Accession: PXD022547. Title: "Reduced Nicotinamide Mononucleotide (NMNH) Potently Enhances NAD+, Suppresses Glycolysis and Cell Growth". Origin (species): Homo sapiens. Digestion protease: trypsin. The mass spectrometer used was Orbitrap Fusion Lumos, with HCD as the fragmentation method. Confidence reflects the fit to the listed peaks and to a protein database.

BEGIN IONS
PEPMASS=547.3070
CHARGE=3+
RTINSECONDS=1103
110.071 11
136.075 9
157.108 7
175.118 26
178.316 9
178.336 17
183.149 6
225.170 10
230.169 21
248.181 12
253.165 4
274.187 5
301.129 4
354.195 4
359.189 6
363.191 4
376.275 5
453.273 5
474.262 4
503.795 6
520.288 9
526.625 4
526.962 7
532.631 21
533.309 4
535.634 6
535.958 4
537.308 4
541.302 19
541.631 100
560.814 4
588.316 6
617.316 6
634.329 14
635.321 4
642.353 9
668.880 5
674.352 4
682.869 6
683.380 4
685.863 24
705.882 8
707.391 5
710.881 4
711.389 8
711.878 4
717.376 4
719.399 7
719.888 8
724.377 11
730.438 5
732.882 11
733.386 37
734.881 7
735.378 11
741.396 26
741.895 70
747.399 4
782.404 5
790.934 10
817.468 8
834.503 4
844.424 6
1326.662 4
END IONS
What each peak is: 175.118 (y1 +R), 834.503 (y5), 453.273 (y6 2+ +A), 503.795 (y7 2+ +T), 560.814 (y8 2+ +N), 642.353 (y9 2+ +Y), 685.863 (y10 2+ +S), 520.288 (b4), 634.329 (b5 +N), 735.378 (b6 +T), 682.869 (b10 2+), 157.108 (y1-H2O), 730.438 (y4-NH3), 817.468 (y5-NH3), 253.165 (b2-NH3), 717.376 (b6-H2O), 359.189 (b6-H2O 2+), 674.352 (b10-NH3 2+), 541.302 (p-H2O 3+), 541.631 (p-NH3 3+), 136.075 (Y immonium), 230.169 (whole tag)
Putative peptide: RLSYNTASNK(tmt)TR 99%
Modified residues: a TMT 6/10/11-plex tag on K10 | Chemical formula: C66[13C]4H119N22[15N]O22 | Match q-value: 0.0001 | Protein match: Large ribosomal subunit protein eL34 (RPL34, P49207) | Taxon: Homo sapiens | Measured neutral mass: 1638.899 Da | Stretches of unproven order: R1-L2, S8-K10